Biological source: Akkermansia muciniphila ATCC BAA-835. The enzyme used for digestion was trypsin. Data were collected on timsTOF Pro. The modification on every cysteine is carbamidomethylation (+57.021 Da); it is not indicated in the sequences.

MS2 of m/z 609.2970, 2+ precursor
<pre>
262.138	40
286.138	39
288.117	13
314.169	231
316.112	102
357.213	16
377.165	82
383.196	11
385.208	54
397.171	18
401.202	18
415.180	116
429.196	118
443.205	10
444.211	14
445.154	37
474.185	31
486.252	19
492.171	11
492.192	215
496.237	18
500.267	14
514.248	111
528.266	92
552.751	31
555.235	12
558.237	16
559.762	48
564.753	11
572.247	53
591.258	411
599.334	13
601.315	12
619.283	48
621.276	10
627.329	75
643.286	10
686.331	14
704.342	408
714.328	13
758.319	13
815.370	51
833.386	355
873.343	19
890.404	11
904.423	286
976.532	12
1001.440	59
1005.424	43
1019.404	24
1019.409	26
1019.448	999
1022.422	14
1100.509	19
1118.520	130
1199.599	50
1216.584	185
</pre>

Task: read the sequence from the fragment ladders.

Precursor neutral mass is 1216.579 Da (m/z 609.2970, charge state 2+).

y-ion ladder, read starting at the C-terminus, from H2O plus a proton (19.018):
y2 262.138: +243.120 = a gap, perhaps D + K, or G + W, or R + S
y3 377.165: +115.027 = D
y4 492.192: +115.027 = D
y5 591.258: +99.066 = V
y6 704.342: +113.084 = L/I
y7 833.386: +129.044 = E
y8 904.423: +71.037 = A
y9 1019.448: +115.025 = D
y10 1118.520: +99.072 = V
Intact peptide (MH+) less the final y ion: 99.07 = V

Stepping through the b ions from the N-terminus, beginning from a proton (1.007):
b ion 314.169: +313.162 = an unassigned stretch
b ion 385.208: +71.039 = A
b ion 514.248: +129.040 = E
b ion 627.329: +113.081 = L/I

That gives VVDAELVDD[243.120]; these steps do not settle the rest. Any L could be I.

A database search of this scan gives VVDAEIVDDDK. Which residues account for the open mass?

243.120 = DK (calculated 243.122)
Peptide mass: 1216.582 Da (calculated).

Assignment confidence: confident, 99%
Peak assignments: 262.138 y2, 286.138 internal VDA, 314.169 b3, 316.112 internal DAE, 357.213 a4, 377.165 y3, 385.208 b4, 415.180 internal VDAE, 429.196 internal DAEI, 445.154 internal VDDD, 474.185 y4-18, 486.252 a5, 492.192 y4, 496.237 b5-18, 514.248 b5, 559.762 y10(2+), 591.258 y5, 599.334 a6, 627.329 b6, 686.331 y6-18, 704.342 y6, 815.370 y7-18, 833.386 y7, 904.423 y8, 1001.440 y9-18, 1019.448 y9, 1100.509 y10-18, 1118.520 y10